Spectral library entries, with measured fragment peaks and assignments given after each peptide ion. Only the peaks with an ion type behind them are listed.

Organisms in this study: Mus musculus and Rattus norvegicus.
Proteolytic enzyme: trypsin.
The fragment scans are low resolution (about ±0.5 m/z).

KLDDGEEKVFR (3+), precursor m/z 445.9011
  604.39 100 "y10^2"
  547.88 55 "y9^2"
  330.78 42 "y5-H2O^2"
  421.28 39 "y3"
  490.35 32 "y8^2"
  339.81 19 "y5^2"
  322.21 19 "y2"
  549.36 13 "y4"
  658.33 11 "b6"
  595.45 10 "y10-H2O^2"
  581.50 10 "b10^2"
  641.27 9 "b6-NH3"
  472.18 7 "b4"
  678.44 7 "y5"
  455.27 5 "b4-NH3"
ID confidence: 99%

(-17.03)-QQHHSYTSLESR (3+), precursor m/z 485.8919
  424.29 100 "b7-H2O^2"
  591.33 86 "y5"
  391.18 74 "y3"
  504.24 50 "y4"
  262.07 44 "y2"
  692.38 37 "y6"
  382.74 31 "b6^2"
  433.23 20 "b7^2"
  601.29 19 "b5"
  597.73 17 "b10^2"
  514.34 15 "b4"
  592.31 14 "y5 iso1"
  524.28 14 "b9-H2O^2"
  377.16 13 "b3"
  764.38 13 "b6"
  373.71 13 "b6-H2O^2"
  588.90 13 "b10-H2O^2"
  746.31 12 "b6-H2O"
  252.69 11 "y4^2"
  540.26 10 "y9^2"
  693.33 9 "y6 iso1"
  608.95 8 "y10^2"
ID confidence: 99%

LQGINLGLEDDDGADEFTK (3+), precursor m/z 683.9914
  639.49 100 "b6 or y5"
  767.40 47 "y7"
  706.50 28 "y13^2 or b14^2"
  762.88 28 "y14^2"
  621.14 28 "y11^2"
  943.75 28 "b18-H2O^2"
  819.64 27 "b16-H2O^2"
  524.38 27 "y4"
  1112.50 24 "y10"
  792.58 23 "b8-NH3"
  642.53 23 "b12^2"
  828.60 21 "b16^2"
  696.54 20 "b7"
  938.55 18 "b9"
  526.38 17 "b5"
ID confidence: 99%